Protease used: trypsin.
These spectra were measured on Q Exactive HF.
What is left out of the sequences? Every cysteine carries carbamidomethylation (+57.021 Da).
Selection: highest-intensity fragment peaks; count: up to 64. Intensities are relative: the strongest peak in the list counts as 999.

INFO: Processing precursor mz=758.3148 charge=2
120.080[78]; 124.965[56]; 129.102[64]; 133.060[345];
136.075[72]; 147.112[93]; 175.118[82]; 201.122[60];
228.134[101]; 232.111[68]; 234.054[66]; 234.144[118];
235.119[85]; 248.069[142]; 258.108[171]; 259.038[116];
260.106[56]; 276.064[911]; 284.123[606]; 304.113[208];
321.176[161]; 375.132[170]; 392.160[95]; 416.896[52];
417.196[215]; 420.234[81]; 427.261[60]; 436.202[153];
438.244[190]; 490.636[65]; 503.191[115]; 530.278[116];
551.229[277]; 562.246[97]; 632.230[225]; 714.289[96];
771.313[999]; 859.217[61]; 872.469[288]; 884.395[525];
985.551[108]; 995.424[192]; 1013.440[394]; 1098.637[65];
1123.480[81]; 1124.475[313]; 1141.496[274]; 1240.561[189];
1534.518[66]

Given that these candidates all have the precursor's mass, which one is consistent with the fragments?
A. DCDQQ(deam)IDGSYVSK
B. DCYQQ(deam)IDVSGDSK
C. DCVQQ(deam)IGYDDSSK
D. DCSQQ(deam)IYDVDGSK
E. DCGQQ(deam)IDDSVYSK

Option C, DCVQQ(deam)IGYDDSSK. Per candidate, the matched b and y ions number 4 for A, 4 for B, 15 for C, 4 for D and 4 for E.

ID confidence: near certain, 99%
Ion assignments: 129.10 (y1-H2O), 136.08 (Imm-Y), 147.11 (y1), 228.13 (int(VQ)), 232.11 (int(CV-CO)), 234.14 (y2), 248.07 (a2), 258.11 (int(QQ(deam))), 260.11 (int(CV)), 276.06 (b2), 321.18 (y3), 375.13 (b3), 436.20 (y4), 503.19 (b4), 551.23 (y5), 562.25 (y10-H2O(2+)), 632.23 (b5), 714.29 (y6), 771.31 (y7), 884.40 (y8), 995.42 (y9-H2O), 1013.44 (y9), 1123.48 (y10-H2O), 1124.48 (y10-NH3), 1141.50 (y10), 1240.56 (y11)